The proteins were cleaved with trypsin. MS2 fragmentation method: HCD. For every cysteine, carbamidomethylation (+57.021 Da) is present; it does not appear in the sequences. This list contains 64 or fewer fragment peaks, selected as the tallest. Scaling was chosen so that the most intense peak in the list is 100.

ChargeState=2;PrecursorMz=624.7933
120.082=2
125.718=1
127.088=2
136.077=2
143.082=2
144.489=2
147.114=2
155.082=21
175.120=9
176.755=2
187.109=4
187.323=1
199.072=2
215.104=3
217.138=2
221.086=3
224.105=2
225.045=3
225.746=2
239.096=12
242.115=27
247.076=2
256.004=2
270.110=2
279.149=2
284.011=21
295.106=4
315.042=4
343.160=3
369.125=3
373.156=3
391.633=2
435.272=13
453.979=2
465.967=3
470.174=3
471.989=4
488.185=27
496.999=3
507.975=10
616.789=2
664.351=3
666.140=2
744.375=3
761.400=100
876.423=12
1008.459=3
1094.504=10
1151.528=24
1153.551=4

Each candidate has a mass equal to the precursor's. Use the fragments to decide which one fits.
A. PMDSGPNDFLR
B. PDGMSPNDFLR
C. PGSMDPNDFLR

C fits best.

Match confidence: secure
Peak assignments:
- y6, 761.400
- b5, 488.185
- b3, 242.115
- y10, 1151.528
- b2, 155.082
- y3, 435.272
- y7, 876.423
- y9, 1094.504
- y1, 175.120
- y6-NH3, 744.375
- y5, 664.351
- b4, 373.156
- b5-H2O, 470.174
- b3-H2O, 224.105
- a2, 127.088
- internal-MD, 247.076
- imm. F, 120.082